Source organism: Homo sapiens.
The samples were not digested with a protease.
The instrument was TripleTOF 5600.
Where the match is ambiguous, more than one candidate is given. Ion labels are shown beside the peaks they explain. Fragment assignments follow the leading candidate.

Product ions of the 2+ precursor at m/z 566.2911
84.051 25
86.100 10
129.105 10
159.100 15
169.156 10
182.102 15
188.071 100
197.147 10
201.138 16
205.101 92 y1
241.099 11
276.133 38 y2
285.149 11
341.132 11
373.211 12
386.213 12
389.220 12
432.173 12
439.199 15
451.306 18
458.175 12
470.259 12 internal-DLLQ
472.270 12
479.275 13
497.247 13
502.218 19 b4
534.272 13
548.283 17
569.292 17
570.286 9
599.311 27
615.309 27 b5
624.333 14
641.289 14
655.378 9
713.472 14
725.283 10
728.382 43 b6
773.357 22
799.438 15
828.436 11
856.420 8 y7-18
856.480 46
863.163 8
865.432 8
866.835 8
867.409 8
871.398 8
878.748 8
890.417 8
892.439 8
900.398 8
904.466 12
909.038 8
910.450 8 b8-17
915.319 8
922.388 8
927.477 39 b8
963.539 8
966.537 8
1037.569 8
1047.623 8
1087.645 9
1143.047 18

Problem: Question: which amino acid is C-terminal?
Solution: W, that is, tryptophan.

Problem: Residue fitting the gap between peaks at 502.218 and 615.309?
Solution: The match is leucine or isoleucine (L/I): gap 113.091, residue mass 113.084.

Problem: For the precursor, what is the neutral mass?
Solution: The expression (m/z − 1.00728) × 2 evaluates to 1130.568 Da.

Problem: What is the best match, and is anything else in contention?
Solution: KEEDLLQAW (prob. 99%)

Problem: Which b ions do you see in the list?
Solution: b4, b5, b6 and b8.